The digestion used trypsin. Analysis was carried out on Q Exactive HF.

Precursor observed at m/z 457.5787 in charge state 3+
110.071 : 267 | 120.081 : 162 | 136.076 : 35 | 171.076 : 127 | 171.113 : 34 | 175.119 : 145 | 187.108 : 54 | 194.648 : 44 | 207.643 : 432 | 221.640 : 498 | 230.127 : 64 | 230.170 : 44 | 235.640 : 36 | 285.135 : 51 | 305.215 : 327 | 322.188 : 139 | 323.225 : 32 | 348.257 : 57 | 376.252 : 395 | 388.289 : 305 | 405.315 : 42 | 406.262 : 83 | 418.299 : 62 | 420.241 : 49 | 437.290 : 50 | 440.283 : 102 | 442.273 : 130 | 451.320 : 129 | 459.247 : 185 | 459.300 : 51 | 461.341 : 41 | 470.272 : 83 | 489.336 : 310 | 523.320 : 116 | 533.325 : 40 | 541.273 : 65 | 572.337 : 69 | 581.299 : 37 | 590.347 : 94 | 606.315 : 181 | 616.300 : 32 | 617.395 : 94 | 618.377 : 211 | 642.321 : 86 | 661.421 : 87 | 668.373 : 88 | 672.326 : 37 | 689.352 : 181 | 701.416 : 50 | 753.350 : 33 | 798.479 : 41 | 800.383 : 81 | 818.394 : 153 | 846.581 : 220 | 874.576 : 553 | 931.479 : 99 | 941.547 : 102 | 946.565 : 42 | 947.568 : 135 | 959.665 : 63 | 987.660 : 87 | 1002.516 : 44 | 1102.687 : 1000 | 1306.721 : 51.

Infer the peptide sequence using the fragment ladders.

Neutral precursor mass: 1369.714 Da, from m/z 457.5787 at charge 3+.

The y ladder begins at 19.018 (water plus a proton) and is read from the C-terminus:
y1 175.119: +156.101 = R
y2 322.188: +147.069 = F
y3 459.247: +137.059 = H
y4 606.315: +147.068 = F
y5 753.350: +147.035 = M(+15.99)
Last y ion to MH+: 617.37 = an unread stretch

b series | from N-terminus | start H+ (1.007):
b1 376.252: +375.245 = A with the terminal +304.21
b2 489.336: +113.084 = L/I
b3 618.377: +129.041 = E

Peptide: [TMTpro]-AIEM[Oxidation]FHFR | calculated mass: 1369.714 Da. Telling L from I takes more than these masses.

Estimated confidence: 99%
Matched peaks: imm H at 110.071, imm F at 120.081, y1 at 175.119, y3 2+ at 230.127, cleaved tag at 305.215, y2 at 322.188, a1 at 348.257, b1 at 376.252, y3 at 459.247, a2 at 461.341, b2 at 489.336, y4 at 606.315, b3 at 618.377, y5-CH4SO at 689.352, b4-CH4SO at 701.416, y5 at 753.350, y6-CH4SO at 818.394, y7-CH4SO at 931.479